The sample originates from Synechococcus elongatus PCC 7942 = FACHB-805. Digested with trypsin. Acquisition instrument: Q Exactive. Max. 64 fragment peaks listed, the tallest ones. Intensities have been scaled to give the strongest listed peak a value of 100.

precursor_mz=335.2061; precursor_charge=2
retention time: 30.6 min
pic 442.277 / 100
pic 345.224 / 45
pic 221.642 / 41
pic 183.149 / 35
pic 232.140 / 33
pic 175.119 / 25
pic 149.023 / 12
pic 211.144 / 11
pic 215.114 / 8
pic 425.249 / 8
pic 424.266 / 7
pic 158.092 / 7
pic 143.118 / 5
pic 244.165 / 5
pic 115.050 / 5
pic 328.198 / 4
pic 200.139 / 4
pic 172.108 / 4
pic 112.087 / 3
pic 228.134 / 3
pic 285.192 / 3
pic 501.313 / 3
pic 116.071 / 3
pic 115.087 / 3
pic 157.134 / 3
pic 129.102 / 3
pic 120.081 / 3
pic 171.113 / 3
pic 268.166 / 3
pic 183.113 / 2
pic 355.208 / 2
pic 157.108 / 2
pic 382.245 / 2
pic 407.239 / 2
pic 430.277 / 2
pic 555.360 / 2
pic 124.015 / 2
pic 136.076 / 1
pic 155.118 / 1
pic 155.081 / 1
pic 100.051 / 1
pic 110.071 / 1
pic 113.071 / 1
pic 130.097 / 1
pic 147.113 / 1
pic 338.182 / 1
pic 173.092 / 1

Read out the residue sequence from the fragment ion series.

The precursor, m/z 335.2061 with charge state 2+, has neutral mass 668.398 Da.

In the y series, reading runs from the C-terminus and begins at water plus a proton (19.018):
y1 175.119: +156.101 = R
y2 232.140: +57.021 = G
y3 345.224: +113.084 = L/I
y4 442.277: +97.053 = P
y5 555.360: +113.083 = L/I
Intact peptide (MH+) less the final y ion: 114.04 = a mass that would fit N, or G + G

b ladder as read from the N-terminus, with a proton (1.007) as the base:
b? 115.050: +114.043 = a mass that would fit N, or G + G
b? 228.134: +113.084 = L/I

What the steps support is [114.043]LPLGR; they leave the rest open. Mass does not tell L from I, so L stands for either.

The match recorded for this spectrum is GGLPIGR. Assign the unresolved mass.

114.043 = GG (calculated 114.043)
Its calculated mass is 668.397 Da, and the precursor gives 668.398.

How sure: high
Marked peaks: [(175.119, "y1 +R"), (232.140, "y2 +G"), (345.224, "y3 +I"), (442.277, "y4 +P"), (221.642, "y4^2+"), (555.360, "y5 +L"), (115.050, "b2 +GG"), (228.134, "b3 +L"), (157.108, "y1-H2O"), (158.092, "y1-NH3"), (215.114, "y2-NH3"), (328.198, "y3-NH3"), (424.266, "y4-H2O"), (425.249, "y4-NH3"), (200.139, "a3"), (143.118, "GL-CO internal"), (171.113, "GL internal"), (183.149, "LP-CO internal"), (211.144, "LP internal"), (268.166, "GLP internal"), (112.087, "immonium R-NH3")]